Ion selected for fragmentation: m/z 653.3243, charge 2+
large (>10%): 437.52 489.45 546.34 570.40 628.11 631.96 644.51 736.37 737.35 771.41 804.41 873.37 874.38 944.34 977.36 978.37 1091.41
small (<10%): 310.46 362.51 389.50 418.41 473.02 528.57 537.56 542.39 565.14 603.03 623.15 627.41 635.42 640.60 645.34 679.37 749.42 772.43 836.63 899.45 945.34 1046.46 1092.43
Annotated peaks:
418.41: y3
437.52: y7++
473.02: y8++
542.39: a5
546.34: y9++
565.14: y4
570.40: b5
603.03: y10++
627.41: b6
644.51: parent-H2O++
679.37: y5
736.37: y6
737.35: y6 13C
873.37: y7
874.38: y7 13C
944.34: y8
945.34: y8 13C
1046.46: a9
1091.41: y9
1092.43: y9 13C
First choice: TIFAHGNFWGR (0.90)
Mods: none
Chemical formula: C62H84N18O14
Calculated monoisotopic mass: 1304.6414 Da
Precursor mass error: -5.7 ppm
Matched intensity: 58%
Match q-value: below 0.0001
Order not fixed by the main ion series: W9-R11

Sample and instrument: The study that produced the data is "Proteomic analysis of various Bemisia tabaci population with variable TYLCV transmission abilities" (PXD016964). The sample is from Bemisia tabaci. The digestion used trypsin. Tandem mass spectra were obtained on LTQ Orbitrap Velos. Fragment tolerance: 0.5 m/z.